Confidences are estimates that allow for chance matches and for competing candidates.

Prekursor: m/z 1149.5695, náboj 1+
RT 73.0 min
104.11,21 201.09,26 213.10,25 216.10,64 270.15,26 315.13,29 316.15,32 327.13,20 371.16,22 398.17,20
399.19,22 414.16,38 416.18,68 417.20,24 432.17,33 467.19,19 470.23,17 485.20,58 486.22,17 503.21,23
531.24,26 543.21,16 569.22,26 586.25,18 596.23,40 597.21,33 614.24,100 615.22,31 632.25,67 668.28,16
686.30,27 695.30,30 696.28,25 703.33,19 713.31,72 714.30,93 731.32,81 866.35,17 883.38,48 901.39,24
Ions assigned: 201.09 b2; 216.10 NT internal; 315.13 b3; 316.15 SEV internal; 416.18 b4; 417.20 TSEV internal; 432.17 ENTS internal; 485.20 b5-H2O; 503.21 b5; 614.24 b6-H2O; 615.22 b6-NH3; 632.25 b6; 703.33 a7; 713.31 b7-H2O; 714.30 b7-NH3; 731.32 b7; 901.39 b9-H2O
Assignment: AENTSEVSTVL
Est. probability: 99%
Lower-ranked matches: none found
Formula: C47H80N12O21 | Monoisotopic mass: 1148.5561 Da | Explained intensity: 60% | Bonds covered: 6 of 10 | Source protein: Serine/threonine-protein kinase N1 (PKN1, Q16512) | Position in protein: 385-395 | Protein's organism: Homo sapiens | Measured neutral mass: 1148.562 Da | Residues the ladder does not order: A1-E2, S8-L11

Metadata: The sample was taken from Homo sapiens. The sample: strain: HAP1; material: cultured cells; extract: HLA class I immunopeptides (W6/32 immunoprecipitation). Digestion protocol: none (no protease). Acquisition: HCD on Q Exactive HF.